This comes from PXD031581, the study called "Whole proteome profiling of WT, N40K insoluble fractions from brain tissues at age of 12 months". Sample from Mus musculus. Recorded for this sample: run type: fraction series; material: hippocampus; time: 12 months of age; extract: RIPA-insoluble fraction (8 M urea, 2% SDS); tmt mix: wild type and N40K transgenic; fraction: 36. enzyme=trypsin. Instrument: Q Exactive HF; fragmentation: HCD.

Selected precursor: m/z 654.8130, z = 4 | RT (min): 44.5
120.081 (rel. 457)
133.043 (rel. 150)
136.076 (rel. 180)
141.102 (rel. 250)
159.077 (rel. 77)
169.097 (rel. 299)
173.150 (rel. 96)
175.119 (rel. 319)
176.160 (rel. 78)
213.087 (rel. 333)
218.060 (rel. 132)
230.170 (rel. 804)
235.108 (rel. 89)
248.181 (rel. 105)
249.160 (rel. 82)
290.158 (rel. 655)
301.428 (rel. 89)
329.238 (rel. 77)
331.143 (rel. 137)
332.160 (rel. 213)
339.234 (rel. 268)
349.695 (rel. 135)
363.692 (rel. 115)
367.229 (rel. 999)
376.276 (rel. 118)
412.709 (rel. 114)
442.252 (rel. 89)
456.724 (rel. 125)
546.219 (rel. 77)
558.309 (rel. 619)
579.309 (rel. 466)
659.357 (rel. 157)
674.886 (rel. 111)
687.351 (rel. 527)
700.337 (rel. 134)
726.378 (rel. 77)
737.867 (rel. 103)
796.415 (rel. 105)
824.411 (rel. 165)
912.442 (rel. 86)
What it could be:
1) [TMT6plex]-HPDFADAC[Carbamidomethyl]GLMNNNIEEQRR, 90%
Modifications: a TMT 6/10/11-plex tag on the N-terminus and carbamidomethylation on C8
Formula: C105[13C]4H171N34[15N]O36S2
Explained intensity: 59%
Bond coverage: 5 of 19
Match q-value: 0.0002
What each peak is: {"175.119": "y1", "367.229": "b1", "579.309": "b3", "290.158": "b3²⁺", "726.378": "b4", "363.692": "b4²⁺", "912.442": "b6", "456.724": "b6²⁺", "442.252": "y3-NH3", "700.337": "y5-NH3", "339.234": "a1", "213.087": "internal-PD", "218.060": "internal-C[Carbamidomethyl]G", "331.143": "internal-C[Carbamidomethyl]GL", "546.219": "internal-PDFAD", "120.081": "Imm-F", "133.043": "Imm-C(cam)", "230.170": "intact tag"}